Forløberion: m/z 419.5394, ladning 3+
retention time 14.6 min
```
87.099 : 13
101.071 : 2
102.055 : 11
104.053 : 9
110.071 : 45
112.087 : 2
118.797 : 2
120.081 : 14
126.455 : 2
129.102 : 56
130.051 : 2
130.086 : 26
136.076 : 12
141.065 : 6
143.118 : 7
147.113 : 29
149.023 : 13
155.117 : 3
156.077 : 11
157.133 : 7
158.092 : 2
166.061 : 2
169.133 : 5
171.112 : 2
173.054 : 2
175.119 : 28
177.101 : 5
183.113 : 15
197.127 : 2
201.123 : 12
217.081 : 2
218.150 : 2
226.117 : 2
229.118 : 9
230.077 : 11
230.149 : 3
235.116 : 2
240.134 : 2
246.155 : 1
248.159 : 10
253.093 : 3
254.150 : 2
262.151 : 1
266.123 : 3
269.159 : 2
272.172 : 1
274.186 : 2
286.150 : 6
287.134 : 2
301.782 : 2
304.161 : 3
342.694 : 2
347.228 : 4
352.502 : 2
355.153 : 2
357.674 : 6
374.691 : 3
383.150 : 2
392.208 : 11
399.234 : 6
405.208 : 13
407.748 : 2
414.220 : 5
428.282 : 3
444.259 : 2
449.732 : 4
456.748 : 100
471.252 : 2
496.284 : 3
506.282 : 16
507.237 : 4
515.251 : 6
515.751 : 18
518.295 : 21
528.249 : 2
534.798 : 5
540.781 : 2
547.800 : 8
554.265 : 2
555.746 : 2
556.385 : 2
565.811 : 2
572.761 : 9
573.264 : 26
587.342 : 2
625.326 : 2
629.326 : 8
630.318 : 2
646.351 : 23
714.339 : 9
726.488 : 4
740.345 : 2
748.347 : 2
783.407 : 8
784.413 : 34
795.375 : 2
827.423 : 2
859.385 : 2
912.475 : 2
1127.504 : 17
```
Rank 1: LDGGMHQITER - 99%
Theoretical neutral mass: 1255.5979 Da
Share of listed intensity explained: 27%
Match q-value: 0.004
Protein: Amine oxidase domain-containing protein (SMACR_03182, A0A8S9A187)
Residues whose order the peaks leave open: L1-D2, G3-M5
Fragment matches: {"imm. Q": 101.071, "imm. E": 102.055, "imm. M": 104.053, "imm. H": 110.071, "imm. R-NH3": 112.087, "y1-NH3": 158.092, "y1": 175.119, "a2": 201.123, "b2": 229.118, "int. DGG": 230.077, "y2-H2O": 286.150, "y2-NH3": 287.134, "y2": 304.161, "int. GGMH": 383.150, "y6++": 392.208, "y3": 405.208, "y4": 518.295, "y5-NH3": 629.326, "y5": 646.351, "y6": 783.407}

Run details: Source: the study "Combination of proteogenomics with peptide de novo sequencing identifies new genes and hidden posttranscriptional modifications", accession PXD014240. Biological source: Sordaria macrospora. Sample details: strain: R19027 (wild type); genotype: wild type; genome: PRJNA391581; material: mycelium; time: 7 days; medium: BMM liquid medium; method: trypsin digestion, pH 8. The proteins were cleaved with trypsin.